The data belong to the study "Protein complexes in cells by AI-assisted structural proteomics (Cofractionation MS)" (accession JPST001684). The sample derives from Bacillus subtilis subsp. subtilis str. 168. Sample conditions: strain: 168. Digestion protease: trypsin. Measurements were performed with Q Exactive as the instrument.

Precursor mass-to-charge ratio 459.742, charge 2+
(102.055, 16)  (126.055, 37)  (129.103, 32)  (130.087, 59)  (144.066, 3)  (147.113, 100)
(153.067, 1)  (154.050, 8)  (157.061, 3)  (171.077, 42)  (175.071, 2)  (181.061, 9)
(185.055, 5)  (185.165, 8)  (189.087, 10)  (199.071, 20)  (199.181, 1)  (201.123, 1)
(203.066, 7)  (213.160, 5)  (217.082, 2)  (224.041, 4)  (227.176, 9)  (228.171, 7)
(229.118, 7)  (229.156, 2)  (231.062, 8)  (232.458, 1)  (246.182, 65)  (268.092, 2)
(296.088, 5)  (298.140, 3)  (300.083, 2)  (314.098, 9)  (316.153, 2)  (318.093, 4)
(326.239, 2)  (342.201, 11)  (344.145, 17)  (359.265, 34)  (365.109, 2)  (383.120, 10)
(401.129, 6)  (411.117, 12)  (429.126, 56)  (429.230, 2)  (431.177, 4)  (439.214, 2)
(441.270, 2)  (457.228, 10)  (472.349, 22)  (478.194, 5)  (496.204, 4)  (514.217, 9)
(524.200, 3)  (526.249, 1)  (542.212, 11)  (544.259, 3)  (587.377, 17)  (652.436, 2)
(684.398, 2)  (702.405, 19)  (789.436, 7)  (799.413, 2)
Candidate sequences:
1. ESDDLLVK, secure, 99%
Share of listed intensity explained: 76% | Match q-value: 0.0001 | Source protein: Glucose-6-phosphate 1-dehydrogenase (zwf, P54547) | Organism: Bacillus subtilis | Stretches of unproven order: none
Assignments: y(1) = 147.113, y(2) = 246.182, y(3) = 359.265, y(4) = 472.349, y(5) = 587.377, y(6) = 702.405, y(7) = 789.436, b(2) = 217.082, y(1)-H2O = 129.103, y(1)-NH3 = 130.087, y(2)-H2O = 228.171, y(2)-NH3 = 229.156, y(6)-H2O = 684.398, b(2)-H2O = 199.071, b(3)-H2O = 314.098, b(4)-H2O = 429.126, b(5)-H2O = 542.212, a(1) = 102.055, a(2) = 189.087, int. SD-CO = 175.071, int. SD-H2O = 185.055, int. LV-CO = 185.165, int. LL-CO = 199.181, int. DL-CO = 201.123, int. SD = 203.066, int. LV = 213.160, int. LL = 227.176, int. DL = 229.118, int. DD = 231.062, int. SDD-H2O = 300.083, int. SDD = 318.093, int. DLL = 342.201, int. DDL = 344.145, int. SDDL = 431.177, int. DLLV = 441.270, int. DDLL = 457.228